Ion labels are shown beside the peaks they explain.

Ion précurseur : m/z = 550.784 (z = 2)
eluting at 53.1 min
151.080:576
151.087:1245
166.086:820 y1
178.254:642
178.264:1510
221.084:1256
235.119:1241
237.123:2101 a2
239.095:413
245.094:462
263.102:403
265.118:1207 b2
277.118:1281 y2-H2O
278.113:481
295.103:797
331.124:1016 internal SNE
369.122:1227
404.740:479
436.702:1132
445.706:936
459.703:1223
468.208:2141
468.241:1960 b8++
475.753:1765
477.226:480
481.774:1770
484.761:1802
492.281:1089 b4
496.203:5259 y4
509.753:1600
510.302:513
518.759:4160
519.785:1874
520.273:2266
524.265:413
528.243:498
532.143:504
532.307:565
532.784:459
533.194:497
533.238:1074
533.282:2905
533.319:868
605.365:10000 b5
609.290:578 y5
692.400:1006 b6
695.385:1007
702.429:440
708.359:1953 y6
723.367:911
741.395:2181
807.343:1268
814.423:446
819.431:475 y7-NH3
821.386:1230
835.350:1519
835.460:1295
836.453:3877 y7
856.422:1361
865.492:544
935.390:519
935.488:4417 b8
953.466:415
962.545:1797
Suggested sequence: TYKVISNEF
Chance of being right: 99%
Alternatives: none
PTMs: none
Molecular formula: C51H77N11O16
Bonds covered: 6 of 8
From protein: Ubiquitin-protein ligase E3A (UBE3A, Q05086)
Protein positions: 348-356
Taxon: Homo sapiens
Precursor neutral mass: 1099.553 Da
Stretches of unproven order: T1-Y2, N7-E8

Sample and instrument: Sample organism: Homo sapiens. Experimental condition: material: brain tumor tissue; clinical group: medulloblastoma; extract: HLA class I immunoprecipitation (W6/32). Proteolytic digestion was not part of the sample preparation. Acquired on Orbitrap Fusion Lumos with CID.